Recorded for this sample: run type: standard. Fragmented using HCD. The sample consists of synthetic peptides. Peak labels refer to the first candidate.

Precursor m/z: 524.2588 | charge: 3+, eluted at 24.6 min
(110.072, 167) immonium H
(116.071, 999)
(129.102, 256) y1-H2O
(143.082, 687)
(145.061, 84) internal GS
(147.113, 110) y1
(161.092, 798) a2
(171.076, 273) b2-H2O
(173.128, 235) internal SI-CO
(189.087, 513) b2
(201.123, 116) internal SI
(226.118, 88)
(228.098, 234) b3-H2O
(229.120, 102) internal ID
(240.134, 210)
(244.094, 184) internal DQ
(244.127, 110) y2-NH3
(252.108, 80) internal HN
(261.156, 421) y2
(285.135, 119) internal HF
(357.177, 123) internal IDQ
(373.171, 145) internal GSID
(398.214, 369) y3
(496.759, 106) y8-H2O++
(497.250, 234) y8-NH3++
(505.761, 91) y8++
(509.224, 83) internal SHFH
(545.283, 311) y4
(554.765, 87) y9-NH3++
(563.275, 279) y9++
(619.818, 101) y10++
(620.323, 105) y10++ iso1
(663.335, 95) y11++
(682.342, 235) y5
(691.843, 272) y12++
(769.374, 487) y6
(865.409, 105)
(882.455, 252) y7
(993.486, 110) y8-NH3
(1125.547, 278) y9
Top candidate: STGSIDQLSHFHNK, 99%
Modifications: none
Formula: C67H103N21O23
Monoisotopic mass: 1569.7536 Da
Precursor mass error: +0.6 ppm
Neutral mass: 1569.755 Da